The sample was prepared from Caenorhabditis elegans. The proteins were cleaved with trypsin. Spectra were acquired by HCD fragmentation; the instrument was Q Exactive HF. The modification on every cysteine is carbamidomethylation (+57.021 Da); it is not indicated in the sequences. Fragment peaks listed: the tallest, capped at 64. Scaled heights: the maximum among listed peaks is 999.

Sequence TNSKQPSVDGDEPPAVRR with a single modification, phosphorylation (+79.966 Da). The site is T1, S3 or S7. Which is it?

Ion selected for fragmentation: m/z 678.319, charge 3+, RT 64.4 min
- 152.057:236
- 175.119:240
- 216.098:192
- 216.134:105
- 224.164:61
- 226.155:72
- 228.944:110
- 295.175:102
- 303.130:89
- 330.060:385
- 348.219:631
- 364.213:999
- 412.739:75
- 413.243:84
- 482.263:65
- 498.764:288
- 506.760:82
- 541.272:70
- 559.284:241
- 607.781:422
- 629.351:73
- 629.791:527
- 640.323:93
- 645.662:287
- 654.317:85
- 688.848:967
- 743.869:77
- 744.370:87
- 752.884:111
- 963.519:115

There is a fit between b3 at 303.130 and b5 at 559.284 and S7, and none between b3 at 303.130 and b5 at 559.284 and S3. The ions b2 at 216.098, b3 at 303.130 and b5 at 559.284 fit S7 and not T1. TNSKQPS[+79.9663]VDGDEPPAVRR, with S7 as the site.

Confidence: 99%
Fragment matches:
y1 175.119
b2 216.098
internal-SK 216.134
b3 303.130
y6++ 348.219
y7++ 412.739
y9++ 498.764
b5-H2O 541.272
b5 559.284
y12-H3PO4++ 640.323
p-H3PO4+++ 645.662
y13-H3PO4++ 688.848
y14-H3PO4++ 752.884